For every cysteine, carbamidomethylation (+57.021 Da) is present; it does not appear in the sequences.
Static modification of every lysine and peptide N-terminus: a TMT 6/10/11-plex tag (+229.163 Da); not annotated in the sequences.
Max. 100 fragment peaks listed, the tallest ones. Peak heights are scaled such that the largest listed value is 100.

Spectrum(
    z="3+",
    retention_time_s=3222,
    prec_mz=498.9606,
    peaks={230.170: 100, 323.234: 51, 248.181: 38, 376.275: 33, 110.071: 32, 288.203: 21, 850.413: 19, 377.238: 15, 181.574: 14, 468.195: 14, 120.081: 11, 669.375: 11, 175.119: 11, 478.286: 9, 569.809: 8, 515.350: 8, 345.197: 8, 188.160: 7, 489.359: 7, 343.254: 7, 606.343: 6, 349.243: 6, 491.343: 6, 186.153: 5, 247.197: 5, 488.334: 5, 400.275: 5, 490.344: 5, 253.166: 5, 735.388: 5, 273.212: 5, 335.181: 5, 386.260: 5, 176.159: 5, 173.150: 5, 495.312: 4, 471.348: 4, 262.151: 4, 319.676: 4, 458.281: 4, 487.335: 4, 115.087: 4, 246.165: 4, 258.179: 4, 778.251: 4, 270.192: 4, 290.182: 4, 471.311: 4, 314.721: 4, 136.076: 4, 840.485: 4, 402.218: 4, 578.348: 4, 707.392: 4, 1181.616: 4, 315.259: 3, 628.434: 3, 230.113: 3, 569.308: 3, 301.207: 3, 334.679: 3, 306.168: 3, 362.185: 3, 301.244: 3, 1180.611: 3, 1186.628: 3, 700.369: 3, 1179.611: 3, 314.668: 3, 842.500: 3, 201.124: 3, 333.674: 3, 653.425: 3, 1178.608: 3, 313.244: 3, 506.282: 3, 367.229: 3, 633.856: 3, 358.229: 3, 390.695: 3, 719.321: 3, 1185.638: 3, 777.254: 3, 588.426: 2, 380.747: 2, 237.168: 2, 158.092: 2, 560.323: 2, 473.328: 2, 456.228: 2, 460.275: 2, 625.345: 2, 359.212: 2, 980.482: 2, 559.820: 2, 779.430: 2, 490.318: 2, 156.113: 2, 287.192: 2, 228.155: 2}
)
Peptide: FTQEDLRK, 0.98
Chemical formula: C61[13C]8H113N15[15N]2O19
Monoisotopic mass: 1493.8608 Da
Precursor error: -0.5 ppm
Source protein: Chondroitin sulfate proteoglycan 4 (Cspg4, Q8VHY0)
Precursor neutral mass: 1493.860 Da
Annotation:
ion	m/z
immonium F	120.08
tag ion	230.17
y2-NH3(2+)	258.18
y3-NH3(2+)	314.72
y3(2+)	323.23
a1	349.24
y1	376.28
b1	377.24
y4(2+)	380.75
b2-H2O	460.28
b2	478.29
y2-NH3	515.35
y7(2+)	559.82
y7(2+)+i	560.32
a3	578.35
b3	606.34
y3-NH3	628.43
a4	707.39
b4	735.39
b5	850.41

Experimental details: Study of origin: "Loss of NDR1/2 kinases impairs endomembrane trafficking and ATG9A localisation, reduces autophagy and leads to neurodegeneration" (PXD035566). Derived from Mus musculus. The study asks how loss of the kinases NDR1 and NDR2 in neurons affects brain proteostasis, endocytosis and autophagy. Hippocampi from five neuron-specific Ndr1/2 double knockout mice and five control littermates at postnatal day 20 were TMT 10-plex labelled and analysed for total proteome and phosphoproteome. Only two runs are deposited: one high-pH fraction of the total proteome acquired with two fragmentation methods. Sample details: strain: C57BL/6J background; material: hippocampus; time: postnatal day 20; extract: total proteome (phospho-enrichment flow-through), high-pH reversed-phase fraction; tmt mix: 5 control and 5 Ndr1/2 double knockout hippocampi; fraction: high-pH fraction 4. The protease here was trypsin. Mass spectrometer: Orbitrap Eclipse. Fragmentation method: HCD.